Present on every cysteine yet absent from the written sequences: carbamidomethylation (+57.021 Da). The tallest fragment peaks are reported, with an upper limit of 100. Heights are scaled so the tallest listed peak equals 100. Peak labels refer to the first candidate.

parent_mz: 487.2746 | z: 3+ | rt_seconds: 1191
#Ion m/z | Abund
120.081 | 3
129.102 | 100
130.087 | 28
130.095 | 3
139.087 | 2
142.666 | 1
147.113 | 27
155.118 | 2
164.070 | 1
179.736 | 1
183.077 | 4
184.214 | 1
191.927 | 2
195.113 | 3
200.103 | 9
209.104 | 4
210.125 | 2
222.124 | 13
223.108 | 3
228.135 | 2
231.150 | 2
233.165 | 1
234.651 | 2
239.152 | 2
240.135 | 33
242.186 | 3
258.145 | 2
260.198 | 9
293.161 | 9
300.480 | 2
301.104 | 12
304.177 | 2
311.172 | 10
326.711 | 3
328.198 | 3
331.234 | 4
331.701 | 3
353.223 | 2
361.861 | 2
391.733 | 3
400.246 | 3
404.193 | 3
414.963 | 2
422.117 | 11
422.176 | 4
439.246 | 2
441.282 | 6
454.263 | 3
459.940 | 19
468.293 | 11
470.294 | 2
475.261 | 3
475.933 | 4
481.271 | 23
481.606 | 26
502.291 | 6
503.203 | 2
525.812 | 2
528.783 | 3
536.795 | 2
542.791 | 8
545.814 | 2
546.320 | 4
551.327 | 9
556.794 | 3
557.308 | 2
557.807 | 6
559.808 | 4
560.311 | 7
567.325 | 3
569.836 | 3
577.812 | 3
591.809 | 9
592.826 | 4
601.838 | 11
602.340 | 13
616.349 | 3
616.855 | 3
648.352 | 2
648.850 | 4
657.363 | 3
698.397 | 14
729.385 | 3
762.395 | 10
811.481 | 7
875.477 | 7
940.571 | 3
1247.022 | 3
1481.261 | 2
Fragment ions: 147.113 -> y1 | 260.198 -> y2 | 331.234 -> y3 | 468.293 -> y4 | 234.651 -> y4 2+ | 762.395 -> y6 | 875.477 -> y7 | 502.291 -> y8 2+ | 601.838 -> y10 2+ | 258.145 -> b2 | 657.363 -> b11 2+ | 129.102 -> y1-H2O | 130.087 -> y1-NH3 | 242.186 -> y2-H2O | 551.327 -> y5-CH4SO | 698.397 -> y6-CH4SO | 811.481 -> y7-CH4SO | 470.294 -> y8-CH4SO 2+ | 557.807 -> y9-NH3 2+ | 569.836 -> y10-CH4SO 2+ | 240.135 -> b2-H2O | 311.172 -> b3-H2O | 567.325 -> b5-H2O | 591.809 -> b10-H2O 2+ | 648.352 -> b11-H2O 2+ | 648.850 -> b11-NH3 2+ | 481.271 -> p-H2O 3+ | 481.606 -> p-NH3 3+ | 328.198 -> KAQ internal | 441.282 -> AQKL internal | 120.081 -> immonium F | 602.340 -> y10 2+ iso1
Ranking:
  EKAQKLFM[Oxidation]HALK	near certain
Precursor mass error: +0.2 ppm
Protein match: Protein adenylyltransferase FICD (FICD, Q9BVA6)
Protein's organism: Homo sapiens
Measured neutral mass: 1458.802 Da

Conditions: This sample is of Homo sapiens origin. Sample details: method: LC-MS/MS Q Exactive. Cleaved with trypsin. Fragmented using HCD.